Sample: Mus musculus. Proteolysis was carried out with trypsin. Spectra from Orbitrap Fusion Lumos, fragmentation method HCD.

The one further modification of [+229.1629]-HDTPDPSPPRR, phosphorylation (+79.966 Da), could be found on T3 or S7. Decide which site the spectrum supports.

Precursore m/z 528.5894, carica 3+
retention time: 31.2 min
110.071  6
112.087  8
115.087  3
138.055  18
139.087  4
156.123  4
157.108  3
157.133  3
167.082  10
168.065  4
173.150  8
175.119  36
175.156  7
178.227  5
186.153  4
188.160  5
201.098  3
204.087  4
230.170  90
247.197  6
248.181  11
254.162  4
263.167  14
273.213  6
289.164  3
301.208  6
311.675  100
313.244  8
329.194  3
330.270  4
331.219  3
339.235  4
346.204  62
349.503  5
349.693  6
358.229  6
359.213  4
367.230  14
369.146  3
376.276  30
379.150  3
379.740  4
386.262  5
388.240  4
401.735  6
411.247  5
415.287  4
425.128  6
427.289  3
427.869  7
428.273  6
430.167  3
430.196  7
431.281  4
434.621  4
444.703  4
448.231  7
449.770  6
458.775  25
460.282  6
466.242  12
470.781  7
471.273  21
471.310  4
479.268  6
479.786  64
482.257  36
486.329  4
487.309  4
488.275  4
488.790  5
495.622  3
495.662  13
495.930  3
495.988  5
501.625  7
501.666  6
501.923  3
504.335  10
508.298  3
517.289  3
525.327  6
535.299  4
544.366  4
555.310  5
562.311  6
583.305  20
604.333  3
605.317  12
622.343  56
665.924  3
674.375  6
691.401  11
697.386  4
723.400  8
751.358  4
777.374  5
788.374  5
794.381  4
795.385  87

The peptide is [+229.1629]-HDTPDPS[+79.9663]PPRR; the site is S7. S7, not T3, is consistent with b3 at 583.305 and b5 at 795.385.

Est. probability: 99%
Ion assignments: imm. H = 110.071; imm. R-17 = 112.087; y1-18 = 157.108; y1 = 175.119; tag ion = 230.170; y4(2+) = 263.167; y2 = 331.219; a1 = 339.235; y6-98(2+) = 346.204; b1 = 367.230; y3-17 = 411.247; y3 = 428.273; b2 = 482.257; parent-98(3+) = 495.930; y4-17 = 508.298; y4 = 525.327; a3 = 555.310; b3 = 583.305; y6-98 = 691.401; b5-18 = 777.374; b5 = 795.385